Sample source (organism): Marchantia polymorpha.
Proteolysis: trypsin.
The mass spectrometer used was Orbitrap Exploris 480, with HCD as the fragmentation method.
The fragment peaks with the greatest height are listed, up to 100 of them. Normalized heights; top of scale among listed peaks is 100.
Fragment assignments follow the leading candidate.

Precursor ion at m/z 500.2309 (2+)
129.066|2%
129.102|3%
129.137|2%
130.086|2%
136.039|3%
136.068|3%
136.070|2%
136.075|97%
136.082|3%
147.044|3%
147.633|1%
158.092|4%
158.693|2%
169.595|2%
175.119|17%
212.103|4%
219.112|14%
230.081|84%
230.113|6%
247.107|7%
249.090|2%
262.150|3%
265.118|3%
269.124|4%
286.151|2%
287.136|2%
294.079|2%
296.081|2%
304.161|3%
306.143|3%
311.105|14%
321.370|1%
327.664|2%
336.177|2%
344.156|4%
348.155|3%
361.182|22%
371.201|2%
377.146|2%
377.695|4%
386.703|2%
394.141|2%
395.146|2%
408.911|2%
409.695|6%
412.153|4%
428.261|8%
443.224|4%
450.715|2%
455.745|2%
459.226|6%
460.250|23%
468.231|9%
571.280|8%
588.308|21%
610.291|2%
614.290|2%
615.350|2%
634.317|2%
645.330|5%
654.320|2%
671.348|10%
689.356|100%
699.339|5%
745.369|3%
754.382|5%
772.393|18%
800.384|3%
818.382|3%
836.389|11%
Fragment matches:
- 136.075: imm(Y)
- 158.092: y1-17
- 175.119: y1
- 212.103: int. TQ-18
- 230.113: int. TQ
- 247.107: b2-64
- 249.090: int. M(+15.99)T
- 286.151: y2-18
- 287.136: y2-17
- 304.161: y2
- 311.105: b2
- 336.177: y6-18^2
- 344.156: y3-17
- 348.155: b3-64
- 361.182: y3
- 377.146: int. M(+15.99)TQ
- 394.141: b3-18
- 409.695: y7-18^2
- 412.153: b3
- 443.224: y4-17
- 460.250: y4
- 468.231: precursor-64^2
- 571.280: y5-17
- 588.308: y5
- 671.348: y6-18
- 689.356: y6
- 772.393: y7-64
- 818.382: y7-18
- 836.389: y7
Ranking:
* YM(+15.99)TQVGER	0.99
Formula: C41H66N12O15S
Cleavages seen: 7 of 7
Precursor neutral mass: 998.447 Da